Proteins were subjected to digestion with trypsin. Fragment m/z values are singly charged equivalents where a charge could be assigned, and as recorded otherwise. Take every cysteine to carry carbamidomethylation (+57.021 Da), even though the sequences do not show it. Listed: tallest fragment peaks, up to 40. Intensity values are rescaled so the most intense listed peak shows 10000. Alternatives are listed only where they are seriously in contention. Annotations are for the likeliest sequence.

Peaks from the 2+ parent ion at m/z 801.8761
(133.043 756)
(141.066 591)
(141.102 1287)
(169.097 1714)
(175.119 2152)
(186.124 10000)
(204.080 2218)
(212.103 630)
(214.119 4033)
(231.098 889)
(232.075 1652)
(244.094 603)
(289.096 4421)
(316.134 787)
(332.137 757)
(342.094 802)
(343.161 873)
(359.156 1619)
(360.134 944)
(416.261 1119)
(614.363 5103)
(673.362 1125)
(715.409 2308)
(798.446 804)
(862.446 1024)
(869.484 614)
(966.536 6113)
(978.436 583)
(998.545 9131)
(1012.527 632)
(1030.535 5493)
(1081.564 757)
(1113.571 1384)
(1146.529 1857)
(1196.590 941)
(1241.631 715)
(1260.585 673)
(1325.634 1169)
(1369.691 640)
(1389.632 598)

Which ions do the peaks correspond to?
  175.119 y1+ +R
  614.363 y6+
  715.409 y7+ +T
  862.446 y8+ +M(+15.99)
  1030.535 y10+ +PA
  1260.585 y12+ +DD
  1389.632 y13+ +E
  214.119 b2+ +NV
  343.161 b3+ +E
  798.446 y8-CH4SO+
  869.484 y9-CH4SO+
  966.536 y10-CH4SO+
  1012.527 y10-H2O+
  1081.564 y11-CH4SO+
  1196.590 y12-CH4SO+
  1325.634 y13-CH4SO+
  186.124 a2+
  141.102 int PA-CO
  169.097 int PA
  316.134 int PAM(+15.99)

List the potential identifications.
NVEDDPAM(+15.99)TPGSVVR - high, 99%

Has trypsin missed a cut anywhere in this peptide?
The peptide contains none.